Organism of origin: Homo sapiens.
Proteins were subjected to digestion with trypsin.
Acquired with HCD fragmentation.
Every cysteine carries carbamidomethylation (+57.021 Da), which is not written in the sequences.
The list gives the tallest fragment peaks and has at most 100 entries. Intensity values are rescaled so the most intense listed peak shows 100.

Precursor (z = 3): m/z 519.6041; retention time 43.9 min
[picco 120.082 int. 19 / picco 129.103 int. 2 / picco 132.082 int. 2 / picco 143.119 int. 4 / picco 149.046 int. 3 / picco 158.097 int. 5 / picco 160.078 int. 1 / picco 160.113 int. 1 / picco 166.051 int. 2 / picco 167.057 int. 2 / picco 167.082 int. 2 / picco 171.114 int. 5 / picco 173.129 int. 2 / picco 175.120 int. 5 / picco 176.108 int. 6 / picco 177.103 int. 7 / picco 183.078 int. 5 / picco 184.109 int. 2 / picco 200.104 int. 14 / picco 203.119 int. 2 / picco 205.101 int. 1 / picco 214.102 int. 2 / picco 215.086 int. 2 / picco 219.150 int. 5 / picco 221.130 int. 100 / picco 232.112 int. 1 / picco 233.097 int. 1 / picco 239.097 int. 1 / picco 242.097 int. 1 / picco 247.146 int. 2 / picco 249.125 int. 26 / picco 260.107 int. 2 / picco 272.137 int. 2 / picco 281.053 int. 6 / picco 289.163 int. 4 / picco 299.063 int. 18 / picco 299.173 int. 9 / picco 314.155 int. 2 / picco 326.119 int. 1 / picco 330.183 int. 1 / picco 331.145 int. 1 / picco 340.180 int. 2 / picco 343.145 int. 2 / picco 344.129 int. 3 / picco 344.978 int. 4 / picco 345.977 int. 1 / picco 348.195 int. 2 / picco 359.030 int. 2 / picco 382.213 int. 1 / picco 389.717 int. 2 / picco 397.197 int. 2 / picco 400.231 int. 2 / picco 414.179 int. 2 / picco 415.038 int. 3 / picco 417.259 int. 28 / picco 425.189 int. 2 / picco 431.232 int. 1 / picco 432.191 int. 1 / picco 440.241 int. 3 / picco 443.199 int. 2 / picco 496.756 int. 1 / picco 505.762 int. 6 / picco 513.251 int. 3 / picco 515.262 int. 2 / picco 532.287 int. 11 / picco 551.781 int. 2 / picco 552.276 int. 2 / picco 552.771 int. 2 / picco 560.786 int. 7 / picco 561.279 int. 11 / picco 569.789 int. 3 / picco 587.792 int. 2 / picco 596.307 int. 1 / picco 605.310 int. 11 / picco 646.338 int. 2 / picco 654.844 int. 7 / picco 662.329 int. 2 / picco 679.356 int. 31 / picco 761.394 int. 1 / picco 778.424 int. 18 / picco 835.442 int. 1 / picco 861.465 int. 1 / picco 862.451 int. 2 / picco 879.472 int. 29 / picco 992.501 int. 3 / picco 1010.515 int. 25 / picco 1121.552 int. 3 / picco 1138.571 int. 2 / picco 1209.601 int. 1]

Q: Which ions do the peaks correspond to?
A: {"y1 +R": 175.120, "y2 +N": 289.163, "y3 +K": 417.259, "y4 +D": 532.287, "y5 +F": 679.356, "y5++": 340.180, "y6 +V": 778.424, "y6++": 389.717, "y7 +T": 879.472, "y7++": 440.241, "y8 +M": 1010.515, "y8++": 505.762, "y9 +Q": 1138.571, "y9++": 569.789, "y10 +A": 1209.601, "y10++": 605.310, "y11++ +V": 654.844, "b2 +TF": 249.125, "b3 +V": 348.195, "y2-NH3": 272.137, "y3-NH3": 400.231, "y4-NH3": 515.262, "y5-NH3": 662.329, "y6-NH3": 761.394, "y7-H2O": 861.465, "y7-NH3": 862.451, "y7-H2O++": 431.232, "y8-H2O": 992.501, "y8-H2O++": 496.756, "y9-NH3": 1121.552, "y9-H2O++": 560.786, "y9-NH3++": 561.279, "y10-H2O++": 596.307, "b3-H2O": 330.183, "a2": 221.130, "VA-CO internal": 143.119, "VA internal": 171.114, "AQ internal": 200.104, "MT-CO internal": 205.101, "MT-H2O internal": 215.086, "FV-CO internal": 219.150, "QM-CO internal": 232.112, "MT internal": 233.097, "FV internal": 247.146, "QM internal": 260.107, "VAQ internal": 299.173, "AQM internal": 331.145, "AQMT internal": 432.191, "immonium F": 120.082}

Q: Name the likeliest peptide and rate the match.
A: TFVAQMTVFDKNR (prob. 99%)

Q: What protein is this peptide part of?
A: Polycomb protein SUZ12 (SUZ12, Q15022), residues 294 to 306.

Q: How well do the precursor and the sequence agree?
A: m/z calculated: 519.6012. Resulting error: +5.6 ppm.

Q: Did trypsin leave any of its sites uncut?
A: 1: after K11.

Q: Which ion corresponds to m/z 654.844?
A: The ion observed at m/z 654.844 is y11++. It represents the last 11 residues (VAQMTVFDKNR), charge 2+.